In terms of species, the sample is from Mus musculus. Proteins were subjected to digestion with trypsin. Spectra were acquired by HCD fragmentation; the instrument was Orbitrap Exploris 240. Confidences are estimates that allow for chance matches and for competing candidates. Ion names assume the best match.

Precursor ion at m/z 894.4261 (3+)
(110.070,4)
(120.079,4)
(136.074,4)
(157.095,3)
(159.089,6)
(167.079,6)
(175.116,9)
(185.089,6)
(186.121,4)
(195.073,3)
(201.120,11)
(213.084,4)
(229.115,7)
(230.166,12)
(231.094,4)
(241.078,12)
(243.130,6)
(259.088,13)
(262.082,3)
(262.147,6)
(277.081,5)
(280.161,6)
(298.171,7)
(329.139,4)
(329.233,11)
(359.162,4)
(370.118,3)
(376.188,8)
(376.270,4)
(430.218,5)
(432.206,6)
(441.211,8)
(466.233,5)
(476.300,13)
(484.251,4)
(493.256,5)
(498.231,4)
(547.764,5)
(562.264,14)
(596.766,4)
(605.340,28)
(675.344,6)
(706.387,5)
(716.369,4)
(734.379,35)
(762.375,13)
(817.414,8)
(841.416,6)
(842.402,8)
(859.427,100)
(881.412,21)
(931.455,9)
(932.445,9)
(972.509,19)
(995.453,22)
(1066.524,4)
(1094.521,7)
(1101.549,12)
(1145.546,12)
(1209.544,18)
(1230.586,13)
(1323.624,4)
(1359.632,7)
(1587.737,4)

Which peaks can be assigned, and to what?
120.079 -> imm F | 157.095 -> internal PS-CO | 159.089 -> imm W | 167.079 -> internal PS-H2O | 175.116 -> y1+ | 185.089 -> internal PS | 201.120 -> internal SL | 229.115 -> internal DL | 230.166 -> cleaved tag | 231.094 -> internal EE-CO | 241.078 -> internal EE-H2O | 243.130 -> internal LQ[Deamidated] | 259.088 -> internal EE | 262.082 -> internal M[Oxidation]N | 262.147 -> y2+ | 277.081 -> internal EM[Oxidation] | 280.161 -> internal LPS-H2O | 298.171 -> internal LPS | 329.139 -> internal NVD | 329.233 -> b1+ | 359.162 -> y3-NH3+ | 376.188 -> y3+ | 430.218 -> y7++ | 476.300 -> b2+ | 562.264 -> y4+ | 605.340 -> b3+ | 675.344 -> y5+ | 706.387 -> a4+ | 716.369 -> b4-H2O+ | 734.379 -> b4+ | 762.375 -> y6+ | 817.414 -> b5-CH4SO+ | 841.416 -> y7-H2O+ | 842.402 -> y7-NH3+ | 859.427 -> y7+ | 881.412 -> b5+ | 931.455 -> b6-CH4SO+ | 972.509 -> y8+ | 995.453 -> b6+ | 1066.524 -> a7+ | 1094.521 -> b7+ | 1101.549 -> y9+ | 1145.546 -> b8-CH4SO+ | 1209.544 -> b8+ | 1230.586 -> y10+ | 1359.632 -> y11+ | 1587.737 -> y13+

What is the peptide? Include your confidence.
#1 [TMT6plex]-VFEEM[Oxidation]NVDLQ[Deamidated]EELPSLWNSR, probability 98%

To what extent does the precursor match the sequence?
The calculated m/z equals 894.4371; accordingly, the error equals -12.2 ppm.